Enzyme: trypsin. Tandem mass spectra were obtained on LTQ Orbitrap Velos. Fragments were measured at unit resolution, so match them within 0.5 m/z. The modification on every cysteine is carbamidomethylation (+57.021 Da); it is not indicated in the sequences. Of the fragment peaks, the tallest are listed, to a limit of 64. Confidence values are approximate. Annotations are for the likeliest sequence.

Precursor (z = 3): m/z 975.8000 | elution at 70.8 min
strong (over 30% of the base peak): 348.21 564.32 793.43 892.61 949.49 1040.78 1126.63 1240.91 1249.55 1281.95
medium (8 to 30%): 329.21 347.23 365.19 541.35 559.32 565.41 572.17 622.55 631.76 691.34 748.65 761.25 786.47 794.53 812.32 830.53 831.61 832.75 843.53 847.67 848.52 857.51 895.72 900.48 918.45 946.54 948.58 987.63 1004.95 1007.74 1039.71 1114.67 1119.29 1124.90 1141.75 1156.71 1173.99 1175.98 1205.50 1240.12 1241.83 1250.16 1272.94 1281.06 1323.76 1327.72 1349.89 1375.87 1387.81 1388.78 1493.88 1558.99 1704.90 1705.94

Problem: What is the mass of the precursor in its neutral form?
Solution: Neutral mass = 3 × (m/z − 1.00728) = 2924.378 Da.

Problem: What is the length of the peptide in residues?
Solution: 26 residues in total.

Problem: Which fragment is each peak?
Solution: 564.32 y_4; 793.43 y_6 +ND; 892.61 y_7 +V; 1126.63 y_9 +SF; 1240.91 y_10 +N; 1387.81 y_11 +M(+15.99); 1704.90 y_14 +M(+15.99)GI; 1124.90 y_20(2+); 1281.06 y_23(2+) +PDT; 1349.89 y_24(2+) +H; 365.19 b_3 +QVH; 848.52 b_8; 843.53 b_16(2+); 347.23 b_3-18; 348.21 b_3-17; 559.32 b_5-18; 830.53 b_8-18; 900.48 b_17(2+) or y_24(3+); 1039.71 y_8 or y_18(2+); 565.41 y_4 13C; 794.53 y_6 13C; 1241.83 y_10 13C; 1388.78 y_11 13C; 1705.94 y_14 13C

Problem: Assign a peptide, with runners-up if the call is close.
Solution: QVHPDTGISSKAM(+15.99)GIM(+15.99)NSFVNDIFER - 99%